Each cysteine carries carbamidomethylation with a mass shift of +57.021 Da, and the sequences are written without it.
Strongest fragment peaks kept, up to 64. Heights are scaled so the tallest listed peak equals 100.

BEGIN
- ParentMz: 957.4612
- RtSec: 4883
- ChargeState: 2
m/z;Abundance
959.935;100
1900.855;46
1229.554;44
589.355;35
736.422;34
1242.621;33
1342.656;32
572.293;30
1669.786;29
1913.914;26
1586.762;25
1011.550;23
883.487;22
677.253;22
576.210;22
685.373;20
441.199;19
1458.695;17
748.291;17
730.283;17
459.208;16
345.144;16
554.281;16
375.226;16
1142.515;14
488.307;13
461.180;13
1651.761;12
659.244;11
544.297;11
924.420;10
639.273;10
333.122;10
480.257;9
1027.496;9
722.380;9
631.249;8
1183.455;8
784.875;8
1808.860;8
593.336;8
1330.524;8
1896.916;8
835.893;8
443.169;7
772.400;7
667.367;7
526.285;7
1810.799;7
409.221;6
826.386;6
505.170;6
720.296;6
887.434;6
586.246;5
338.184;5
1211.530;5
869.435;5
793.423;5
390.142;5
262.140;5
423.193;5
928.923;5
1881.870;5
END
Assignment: ELDTLISDSM[Oxidation]AELAAYR
Estimated confidence: 99%
Modified residues: oxidation on M10; Elemental formula: C81H132N20O31S; Explained intensity: 31%; Order not fixed by the main ion series: E1-T4, S9-M10, Y16-R17
What each peak is: 338.18 (y2), 409.22 (y3), 480.26 (y4), 593.34 (y5), 722.38 (y6), 793.42 (y7), 1027.50 (y9), 1142.52 (y10), 1229.55 (y11), 1342.66 (y12), 459.21 (b4), 572.29 (b5), 685.37 (b6), 772.40 (b7), 887.43 (b8), 1211.53 (y11-18), 441.20 (b4-18), 554.28 (b5-18), 667.37 (b6-18), 869.44 (b8-18), 544.30 (a5), 1913.91 (p)

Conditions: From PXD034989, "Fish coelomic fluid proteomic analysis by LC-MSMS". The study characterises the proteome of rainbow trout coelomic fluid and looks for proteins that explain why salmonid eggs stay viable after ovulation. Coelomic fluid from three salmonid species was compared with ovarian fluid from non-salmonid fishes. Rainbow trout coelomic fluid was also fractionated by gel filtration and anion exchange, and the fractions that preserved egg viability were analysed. The digestion used trypsin. MS instrument: timsTOF Pro.